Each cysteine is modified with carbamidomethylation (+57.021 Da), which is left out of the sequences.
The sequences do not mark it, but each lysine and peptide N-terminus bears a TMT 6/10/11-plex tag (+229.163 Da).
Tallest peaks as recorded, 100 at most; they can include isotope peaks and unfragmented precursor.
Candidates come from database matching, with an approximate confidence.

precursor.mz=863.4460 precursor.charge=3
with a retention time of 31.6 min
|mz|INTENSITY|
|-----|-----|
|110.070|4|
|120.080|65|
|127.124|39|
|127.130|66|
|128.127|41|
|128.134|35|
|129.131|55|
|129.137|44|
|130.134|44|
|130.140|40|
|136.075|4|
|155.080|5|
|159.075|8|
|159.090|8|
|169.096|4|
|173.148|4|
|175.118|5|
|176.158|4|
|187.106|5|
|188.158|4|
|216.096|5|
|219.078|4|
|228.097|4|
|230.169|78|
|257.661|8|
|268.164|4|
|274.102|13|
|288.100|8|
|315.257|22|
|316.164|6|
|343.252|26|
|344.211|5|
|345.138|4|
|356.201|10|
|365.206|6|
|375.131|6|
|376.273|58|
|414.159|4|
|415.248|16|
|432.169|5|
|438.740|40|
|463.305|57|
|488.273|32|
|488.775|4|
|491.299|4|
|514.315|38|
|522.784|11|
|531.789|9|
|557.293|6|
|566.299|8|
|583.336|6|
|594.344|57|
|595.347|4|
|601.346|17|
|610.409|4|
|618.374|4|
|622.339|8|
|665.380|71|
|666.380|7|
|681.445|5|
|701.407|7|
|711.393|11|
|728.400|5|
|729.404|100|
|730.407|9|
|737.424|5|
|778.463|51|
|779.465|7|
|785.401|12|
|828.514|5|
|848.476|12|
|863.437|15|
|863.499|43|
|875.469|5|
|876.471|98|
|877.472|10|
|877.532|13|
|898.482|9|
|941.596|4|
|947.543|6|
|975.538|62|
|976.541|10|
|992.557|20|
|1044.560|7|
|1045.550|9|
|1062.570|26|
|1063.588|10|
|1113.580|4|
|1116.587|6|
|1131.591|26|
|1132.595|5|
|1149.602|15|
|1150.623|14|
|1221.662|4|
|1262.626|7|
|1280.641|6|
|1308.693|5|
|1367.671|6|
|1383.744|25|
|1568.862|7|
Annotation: 376.27 (y1 +K) | 463.31 (y2 +S) | 594.34 (y3 +M) | 665.38 (y4 +A) | 778.46 (y5 +L) | 877.53 (y6 +V) | 992.56 (y7 +D) | 1063.59 (y8 +A) | 1150.62 (y9 +S) | 1221.66 (y10 +A) | 1308.69 (y11 +S) | 344.21 (b1 +N) | 415.25 (b2 +A) | 514.32 (b3 +V) | 601.35 (b4 +S) | 729.40 (b5 +Q) | 876.47 (b6 +F) | 975.54 (b7 +V) | 1062.57 (b8 +S) | 1149.60 (b9 +S) | 1280.64 (b10 +M) | 1367.67 (b11 +S) | 488.27 (y7-NH3^2) | 583.34 (b4-H2O) | 711.39 (b5-H2O) | 1044.56 (b8-H2O) | 1045.55 (b8-NH3) | 1131.59 (b9-H2O) | 1262.63 (b10-H2O) | 701.41 (a5) | 848.48 (a6) | 947.54 (a7) | 159.08 (SA internal) | 169.10 (VS-H2O internal) | 187.11 (VS internal) | 216.10 (SQ internal) | 219.08 (SM internal) | 274.10 (SAD internal) | 345.14 (ASAD internal) | 120.08 (imm(F)) | 230.17 (cleaved tag) | 127.12 (tag reporter) | 127.13 (tag reporter) | 128.13 (tag reporter) | 128.13 (tag reporter) | 129.13 (tag reporter) | 129.14 (tag reporter) | 130.13 (tag reporter) | 130.14 (tag reporter) | 488.78 (y7-NH3^2 13C) | 595.35 (y3 13C) | 666.38 (y4 13C) | 730.41 (b5 13C) | 779.47 (y5 13C) | 877.47 (b6 13C) | 976.54 (b7 13C) | 1132.60 (b9-H2O 13C)
Candidate sequences: {"NAVSQFVSSMSASADVLAMSK": "99%"}
Modified residues: only the fixed ones | Calculated mass: 2587.3392 Da | Precursor mass error: -8.9 ppm | Intensity explained: 79% | Bond coverage: 20 of 20 | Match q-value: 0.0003 | Order not shown by the fragments: none
Likely interfering peptide: LPGLAFLYMDK, charge 2, m/z 863.50; its peaks: 491.30 (y2) | 610.41 (b4) | 622.34 (y3) | 681.45 (b5) | 785.40 (y4) | 828.51 (b6) | 898.48 (y5) | 941.60 (b7) | 1116.59 (y7) | 1383.74 (y10)

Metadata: Digestion of the proteins employed trypsin. For these spectra the fragmentation method was HCD.